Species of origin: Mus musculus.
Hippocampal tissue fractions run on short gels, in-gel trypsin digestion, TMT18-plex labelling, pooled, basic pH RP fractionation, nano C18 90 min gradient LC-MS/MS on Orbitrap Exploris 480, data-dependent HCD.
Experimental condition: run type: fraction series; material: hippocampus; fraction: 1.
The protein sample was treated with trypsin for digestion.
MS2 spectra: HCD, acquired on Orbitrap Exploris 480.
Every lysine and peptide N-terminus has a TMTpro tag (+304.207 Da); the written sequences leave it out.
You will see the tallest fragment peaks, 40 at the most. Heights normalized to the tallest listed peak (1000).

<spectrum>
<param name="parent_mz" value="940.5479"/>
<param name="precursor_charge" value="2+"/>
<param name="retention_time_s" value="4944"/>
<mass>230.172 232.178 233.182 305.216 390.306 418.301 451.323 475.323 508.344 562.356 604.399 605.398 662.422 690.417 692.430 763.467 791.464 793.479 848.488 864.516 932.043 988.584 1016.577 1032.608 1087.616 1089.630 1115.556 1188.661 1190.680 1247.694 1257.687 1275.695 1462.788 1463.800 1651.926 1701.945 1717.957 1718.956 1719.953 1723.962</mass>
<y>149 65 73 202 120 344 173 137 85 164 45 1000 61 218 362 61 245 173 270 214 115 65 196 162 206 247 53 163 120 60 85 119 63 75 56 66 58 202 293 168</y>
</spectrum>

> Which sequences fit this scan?
LGSQTGPAATSPGK (99%)

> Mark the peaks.
| m/z | ion |
|---|---|
| 451.323 | y1 |
| 508.344 | y2 |
| 605.398 | y3 |
| 692.430 | y4 |
| 793.479 | y5 |
| 864.516 | y6 |
| 1032.608 | y8 |
| 1089.630 | y9 |
| 1190.680 | y10 |
| 1462.788 | y13 |
| 418.301 | b1 |
| 475.323 | b2 |
| 562.356 | b3 |
| 690.417 | b4 |
| 791.464 | b5 |
| 848.488 | b6 |
| 1016.577 | b8 |
| 1087.616 | b9 |
| 1188.661 | b10 |
| 1275.695 | b11 |
| 1257.687 | b11-H2O |
| 390.306 | a1 |
| 662.422 | a4 |
| 763.467 | a5 |
| 988.584 | a8 |
| 1247.694 | a11 |
| 305.216 | whole tag |
| 1463.800 | y13 iso1 |